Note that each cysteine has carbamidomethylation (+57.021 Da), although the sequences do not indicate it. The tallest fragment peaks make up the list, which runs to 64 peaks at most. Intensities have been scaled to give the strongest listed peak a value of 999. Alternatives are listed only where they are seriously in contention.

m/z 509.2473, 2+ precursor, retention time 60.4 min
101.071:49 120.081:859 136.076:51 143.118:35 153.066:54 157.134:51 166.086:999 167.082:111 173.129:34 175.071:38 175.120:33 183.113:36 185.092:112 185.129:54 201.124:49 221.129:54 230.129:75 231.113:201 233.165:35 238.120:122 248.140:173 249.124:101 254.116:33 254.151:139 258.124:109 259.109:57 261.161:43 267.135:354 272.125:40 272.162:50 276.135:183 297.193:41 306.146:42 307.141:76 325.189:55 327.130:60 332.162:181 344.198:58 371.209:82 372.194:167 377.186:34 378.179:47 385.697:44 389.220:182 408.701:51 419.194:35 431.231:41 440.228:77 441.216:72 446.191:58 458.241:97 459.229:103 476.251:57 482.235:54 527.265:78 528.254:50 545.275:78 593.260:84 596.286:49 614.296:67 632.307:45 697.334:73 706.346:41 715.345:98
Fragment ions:
- 166.086: y1
- 120.081: imm. F
- 267.135: y2
- 276.135: b2
- 389.220: b3
- 248.140: a2
- 372.194: b3-NH3
- 258.124: b2-H2O
- 459.229: b4-NH3
- 249.124: y2-H2O
- 458.241: b4-H2O
- 371.209: b3-H2O
- 545.275: b5-H2O
- 476.251: b4
- 259.109: b2-NH3
- 201.124: LS internal
- 101.071: a1
- 632.307: b6-H2O
- 261.161: FL internal
- 175.071: SS internal
- 183.113: LS-H2O internal
- 233.165: FL-CO internal
- 173.129: LS-CO internal
Best match: QFLSSSTTF
Match confidence: confident
Modified residues: none | Theoretical neutral mass: 1016.4815 Da | Matched intensity: 59% | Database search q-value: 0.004

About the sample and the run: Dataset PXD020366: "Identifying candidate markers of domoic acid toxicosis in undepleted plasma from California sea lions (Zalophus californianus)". The sample material stems from Zalophus californianus. Plasma diluted, reduced (DTT), alkylated (chloroacetamide), LysC/trypsin digested, C18 spin-column cleanup; nanoLC C18 65 min gradient on Orbitrap Fusion Lumos, positive mode, data-dependent HCD, high-resolution MS1 and MS2, label-free MS1 quantification. Conditions of this sample: material: plasma, undepleted. Digestion was done with trypsin. The mass spectrometer was Orbitrap Fusion Lumos.